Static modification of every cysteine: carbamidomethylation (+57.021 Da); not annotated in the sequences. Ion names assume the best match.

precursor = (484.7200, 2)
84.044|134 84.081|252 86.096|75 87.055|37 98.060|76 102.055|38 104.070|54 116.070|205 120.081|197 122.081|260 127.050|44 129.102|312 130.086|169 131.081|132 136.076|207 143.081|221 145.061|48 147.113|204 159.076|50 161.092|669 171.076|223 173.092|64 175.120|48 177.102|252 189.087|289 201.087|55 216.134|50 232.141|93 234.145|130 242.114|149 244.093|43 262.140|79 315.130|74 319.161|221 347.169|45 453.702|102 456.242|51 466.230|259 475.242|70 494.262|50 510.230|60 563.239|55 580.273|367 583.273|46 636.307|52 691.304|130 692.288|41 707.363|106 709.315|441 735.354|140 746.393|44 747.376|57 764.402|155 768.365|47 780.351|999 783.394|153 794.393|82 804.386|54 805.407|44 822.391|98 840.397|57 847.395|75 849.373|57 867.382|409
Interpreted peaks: 147.11 is y1; 262.14 is y2; 319.16 is y3; 466.23 is y4; 580.27 is y5; 709.32 is y6; 780.35 is y7; 867.38 is y8; 189.09 is b2; 129.10 is y1-18; 130.09 is y1-17; 691.30 is y6-18; 692.29 is y6-17; 849.37 is y8-18; 171.08 is b2-18; 242.11 is b3-18; 161.09 is a2; 131.08 is internal-SA-28; 159.08 is internal-SA; 173.09 is internal-AE-28; 201.09 is internal-AE; 244.09 is internal-EN; 315.13 is internal-AEN; 84.04 is immonium E-18; 84.08 is immonium K-17; 87.06 is immonium N; 102.06 is immonium E; 120.08 is immonium F
Match: TSAENFGDK, firm, 99%
Modifications: none
Molecular formula: C40H61N11O17
Error: +0.8 ppm
Explained intensity: 64%
Cleavages seen: 8 of 8
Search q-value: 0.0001
From protein: Acyl-activating enzyme 16 (KIW84_052949, A0A9D5AI35)
Species: Pisum sativum
Precursor neutral mass: 967.425 Da
Order not fixed by the main ion series: none

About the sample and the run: Species: Lathyrus oleraceus. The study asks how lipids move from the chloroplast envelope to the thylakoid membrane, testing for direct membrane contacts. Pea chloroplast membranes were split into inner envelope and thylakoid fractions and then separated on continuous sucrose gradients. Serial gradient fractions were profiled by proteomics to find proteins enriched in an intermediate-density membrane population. Recorded for this sample: material: chloroplast membrane fraction; extract: sucrose gradient membrane fraction, in-gel tryptic digest. Cleaved with trypsin. Spectrometer: Orbitrap Eclipse.